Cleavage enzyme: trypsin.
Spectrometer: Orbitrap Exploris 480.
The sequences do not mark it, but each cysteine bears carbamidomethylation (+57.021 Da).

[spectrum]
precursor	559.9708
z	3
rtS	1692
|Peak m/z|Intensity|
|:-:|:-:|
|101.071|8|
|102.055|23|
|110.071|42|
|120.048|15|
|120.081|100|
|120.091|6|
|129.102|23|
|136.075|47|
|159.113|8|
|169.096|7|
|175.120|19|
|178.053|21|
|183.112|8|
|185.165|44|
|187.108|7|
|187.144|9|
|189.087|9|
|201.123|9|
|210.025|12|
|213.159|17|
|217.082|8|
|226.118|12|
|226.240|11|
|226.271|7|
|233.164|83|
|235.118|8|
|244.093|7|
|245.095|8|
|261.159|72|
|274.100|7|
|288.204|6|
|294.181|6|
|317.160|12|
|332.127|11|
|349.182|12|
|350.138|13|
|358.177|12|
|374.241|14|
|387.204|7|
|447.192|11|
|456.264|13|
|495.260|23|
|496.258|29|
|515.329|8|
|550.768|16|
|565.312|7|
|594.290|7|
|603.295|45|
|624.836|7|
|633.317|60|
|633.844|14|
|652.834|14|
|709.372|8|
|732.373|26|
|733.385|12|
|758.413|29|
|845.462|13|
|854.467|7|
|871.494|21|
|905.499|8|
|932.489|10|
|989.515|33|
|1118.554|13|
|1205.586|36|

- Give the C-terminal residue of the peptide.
  Residue: arginine (R).

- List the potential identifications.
  1. LFLVSEGSLVHFSSR - 99%

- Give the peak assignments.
  Imm-E 102.055, Imm-H 110.071, Imm-F 120.081, internal VS-CO 159.113, internal VS-H2O 169.096, y1 175.120, internal SL-H2O 183.112, internal LV-CO 185.165, internal VS 187.108, internal SE-CO 189.087, internal SL 201.123, internal LV 213.159, internal SE 217.082, a2 233.164, b2 261.159, internal SEG 274.100, y5²⁺ 317.160, y3 349.182, y6-NH3²⁺ 358.177, b3 374.241, y9²⁺ 495.260, y4 496.258, y10-H2O²⁺ 550.768, y11-H2O²⁺ 594.290, y11²⁺ 603.295, y5 633.317, y12²⁺ 652.834, y13²⁺ 709.372, y6 732.373, y7 845.462, y8 932.489, y9 989.515, y10 1118.554, y11 1205.586

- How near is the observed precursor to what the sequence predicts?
  Since the calculated m/z is 559.9701, the error works out to +1.2 ppm.